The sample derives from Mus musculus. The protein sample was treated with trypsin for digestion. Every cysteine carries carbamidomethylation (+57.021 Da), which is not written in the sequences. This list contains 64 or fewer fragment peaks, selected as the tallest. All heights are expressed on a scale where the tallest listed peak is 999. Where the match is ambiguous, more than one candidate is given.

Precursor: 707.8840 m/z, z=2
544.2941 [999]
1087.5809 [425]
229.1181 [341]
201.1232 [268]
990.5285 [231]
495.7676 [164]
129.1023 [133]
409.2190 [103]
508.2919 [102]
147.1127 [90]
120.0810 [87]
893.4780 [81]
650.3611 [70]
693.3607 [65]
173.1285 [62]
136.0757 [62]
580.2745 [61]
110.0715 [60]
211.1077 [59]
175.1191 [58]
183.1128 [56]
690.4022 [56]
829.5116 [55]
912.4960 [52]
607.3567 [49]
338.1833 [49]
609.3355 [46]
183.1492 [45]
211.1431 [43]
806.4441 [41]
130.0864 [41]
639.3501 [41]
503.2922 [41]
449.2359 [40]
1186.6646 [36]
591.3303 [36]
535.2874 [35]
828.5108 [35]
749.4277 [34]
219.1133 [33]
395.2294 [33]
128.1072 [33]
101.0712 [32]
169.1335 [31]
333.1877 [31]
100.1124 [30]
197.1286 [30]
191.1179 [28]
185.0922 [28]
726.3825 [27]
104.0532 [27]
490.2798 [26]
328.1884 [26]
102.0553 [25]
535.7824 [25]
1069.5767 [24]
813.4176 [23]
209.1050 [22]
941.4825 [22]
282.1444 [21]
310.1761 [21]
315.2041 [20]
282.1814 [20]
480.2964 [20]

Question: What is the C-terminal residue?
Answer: Residue: lysine (K).

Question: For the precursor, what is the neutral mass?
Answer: Using (m/z − 1.00728) × 2, the mass is 1413.753 Da.

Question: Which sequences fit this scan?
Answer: EVVPPSIIMSSQK
Probability correct: 99%

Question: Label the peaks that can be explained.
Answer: 147.11: y1+ | 449.24: y4+ | 580.27: y5+ | 693.36: y6+ | 806.44: y7+ | 893.48: y8+ | 990.53: y9+ | 495.77: y9++ | 1087.58: y10+ | 544.29: y10++ | 229.12: b2+ | 328.19: b3+ | 129.10: y1-H2O+ | 130.09: y1-NH3+ | 1069.58: y10-H2O+ | 535.29: y10-H2O++ | 535.78: y10-NH3++ | 211.11: b2-H2O+ | 310.18: b3-H2O+ | 102.06: a1+ | 201.12: a2+ | 169.13: internal VP-CO | 185.09: internal PS | 197.13: internal VP | 282.14: internal PPS | 395.23: internal PPSI | 639.35: internal PPSIIM | 101.07: immonium Q | 104.05: immonium M

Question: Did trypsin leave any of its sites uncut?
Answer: There are none.

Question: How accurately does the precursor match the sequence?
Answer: With a calculated m/z of 707.8842, the error comes to -0.2 ppm.

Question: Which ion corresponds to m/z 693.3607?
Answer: m/z 693.3607: y6+, the last 6 residues (IMSSQK), charge 1+.

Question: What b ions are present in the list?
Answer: b2 and b3.